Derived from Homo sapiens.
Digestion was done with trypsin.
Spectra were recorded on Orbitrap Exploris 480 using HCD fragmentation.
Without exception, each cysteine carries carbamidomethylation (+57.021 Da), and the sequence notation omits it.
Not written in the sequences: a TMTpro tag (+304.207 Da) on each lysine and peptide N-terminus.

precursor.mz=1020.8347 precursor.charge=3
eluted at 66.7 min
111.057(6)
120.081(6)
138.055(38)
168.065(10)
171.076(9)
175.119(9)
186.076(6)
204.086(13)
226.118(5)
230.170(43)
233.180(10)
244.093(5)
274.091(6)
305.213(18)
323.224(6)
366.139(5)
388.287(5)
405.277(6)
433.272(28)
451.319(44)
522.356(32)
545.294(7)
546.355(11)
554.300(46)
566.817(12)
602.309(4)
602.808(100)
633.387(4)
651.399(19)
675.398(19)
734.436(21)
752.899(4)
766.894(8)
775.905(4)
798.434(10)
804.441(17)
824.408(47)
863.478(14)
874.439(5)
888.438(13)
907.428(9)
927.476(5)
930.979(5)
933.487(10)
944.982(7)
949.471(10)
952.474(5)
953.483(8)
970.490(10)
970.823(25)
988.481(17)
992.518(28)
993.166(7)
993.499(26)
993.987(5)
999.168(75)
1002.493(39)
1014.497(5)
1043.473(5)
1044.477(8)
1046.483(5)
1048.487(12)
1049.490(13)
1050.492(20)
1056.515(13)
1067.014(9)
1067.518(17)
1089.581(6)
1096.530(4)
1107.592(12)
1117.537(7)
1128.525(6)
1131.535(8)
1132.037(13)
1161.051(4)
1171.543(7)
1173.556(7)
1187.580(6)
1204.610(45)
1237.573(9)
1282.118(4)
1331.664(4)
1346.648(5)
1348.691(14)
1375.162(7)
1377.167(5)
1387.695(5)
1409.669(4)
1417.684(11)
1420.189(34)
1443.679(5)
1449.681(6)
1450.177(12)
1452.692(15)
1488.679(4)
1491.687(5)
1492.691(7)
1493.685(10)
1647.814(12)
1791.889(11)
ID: QLEEERN(+0.98)SLQDQLDEEM(+15.99)EAK selected as M+1 - probable, 90%
Modifications: deamidation on N7 and oxidation on M17 | Molecular formula: C114[13C]14H209N29[15N]4O50S | Theoretical neutral mass: 3058.4898 Da | Matched intensity: 56% | Backbone bonds with an ion: 17 of 19 | From protein: Myosin-11 (MYH11, P35749) | Species: Homo sapiens | Measured neutral mass: 3059.482 Da (M+1 peak)
Fragment matches: 244.09: int(QD); 305.21: intact tag; 405.28: a1; 433.27: b1; 451.32: y1; 522.36: y2; 545.29: b6++; 546.36: b2; 602.81: b7++; 633.39: y3-H2O; 651.40: y3; 675.40: b3; 734.44: y4-CH4SO; 766.89: b10++; 798.43: y4; 804.44: b4; 824.41: b11++; 863.48: y5-CH4SO; 888.44: b12++; 927.48: y5; 933.49: b5; 944.98: b13++; 992.52: y6-CH4SO; 993.99: b14-NH3++; 999.17: prec-CH4SO+++; 1002.49: b14++; 1014.50: prec-H2O+++; 1056.52: y6; 1067.01: b15++; 1067.52: b15++ isotope; 1089.58: b6; 1096.53: y16-CH4SO++; 1128.53: y16++; 1131.54: b16++; 1132.04: b16++ isotope; 1171.54: y7; 1187.58: b7-NH3; 1204.61: b7; 1348.69: y9-CH4SO; 1387.70: b9-NH3; 1647.81: b11; 1791.89: y13-CH4SO